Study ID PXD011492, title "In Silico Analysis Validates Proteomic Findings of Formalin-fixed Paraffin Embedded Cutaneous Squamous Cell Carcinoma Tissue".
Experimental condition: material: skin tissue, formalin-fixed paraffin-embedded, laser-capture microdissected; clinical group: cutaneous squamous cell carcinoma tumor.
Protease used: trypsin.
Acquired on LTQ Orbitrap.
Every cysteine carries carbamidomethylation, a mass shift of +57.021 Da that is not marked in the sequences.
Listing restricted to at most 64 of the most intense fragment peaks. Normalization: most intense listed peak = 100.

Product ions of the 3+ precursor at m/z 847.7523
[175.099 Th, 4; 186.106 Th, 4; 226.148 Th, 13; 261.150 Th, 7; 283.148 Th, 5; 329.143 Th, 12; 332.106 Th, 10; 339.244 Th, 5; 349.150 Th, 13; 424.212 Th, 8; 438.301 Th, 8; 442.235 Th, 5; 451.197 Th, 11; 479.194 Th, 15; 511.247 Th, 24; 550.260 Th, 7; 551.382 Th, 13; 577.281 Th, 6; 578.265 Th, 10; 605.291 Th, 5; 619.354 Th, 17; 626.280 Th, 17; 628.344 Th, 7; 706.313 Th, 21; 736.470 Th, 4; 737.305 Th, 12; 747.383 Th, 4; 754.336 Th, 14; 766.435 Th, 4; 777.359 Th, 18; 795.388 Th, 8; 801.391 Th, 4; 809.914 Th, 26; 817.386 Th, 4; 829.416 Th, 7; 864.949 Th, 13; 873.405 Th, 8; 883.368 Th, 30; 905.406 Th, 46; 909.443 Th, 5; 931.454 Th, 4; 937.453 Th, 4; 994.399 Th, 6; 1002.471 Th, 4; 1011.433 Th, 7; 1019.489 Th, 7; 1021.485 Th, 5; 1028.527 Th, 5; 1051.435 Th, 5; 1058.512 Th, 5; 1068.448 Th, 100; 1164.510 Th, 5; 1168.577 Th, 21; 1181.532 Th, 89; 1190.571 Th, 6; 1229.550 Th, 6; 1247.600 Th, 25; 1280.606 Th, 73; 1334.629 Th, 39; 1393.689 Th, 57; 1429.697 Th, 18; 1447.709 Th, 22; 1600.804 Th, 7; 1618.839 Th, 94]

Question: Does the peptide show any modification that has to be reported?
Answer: No reportable modification.

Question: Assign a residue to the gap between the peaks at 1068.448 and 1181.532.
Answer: That is a gap of 113.084, so it matches leucine or isoleucine (L/I) (residue mass 113.084).

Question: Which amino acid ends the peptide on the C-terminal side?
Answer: That is lysine (K).

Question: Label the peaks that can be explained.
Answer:
- y4, 424.212
- y5 +S, 511.247
- y6 +D, 626.280
- y7 +Q, 754.336
- y8 +E, 883.368
- y9 +Q, 1011.433
- y10 +G, 1068.448
- y11 +L, 1181.532
- y12 +V, 1280.606
- y13 +I, 1393.689
- y15 +PK, 1618.839
- y15++, 809.914
- b3 +QGY, 349.150
- y7-NH3, 737.305
- y9-NH3, 994.399
- y10-NH3, 1051.435
- y11-NH3, 1164.510
- y15-H2O, 1600.804
- y16-H2O++, 864.949
- b4-NH3, 479.194
- b5-H2O, 577.281
- b5-NH3, 578.265
- b6-H2O, 706.313
- b7-H2O, 777.359
- b8-H2O, 905.406
- b9-H2O, 1002.471
- internal EAQ, 329.143

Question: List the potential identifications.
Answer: {"QGYFVEAQPKIVLGQEQDSYGGK": "very high, 99%"}

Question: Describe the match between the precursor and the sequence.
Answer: From the calculated m/z, 847.7588, an error of -7.7 ppm follows.

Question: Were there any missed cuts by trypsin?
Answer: Yes; the enzyme missed 1, after K10.

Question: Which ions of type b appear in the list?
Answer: b3.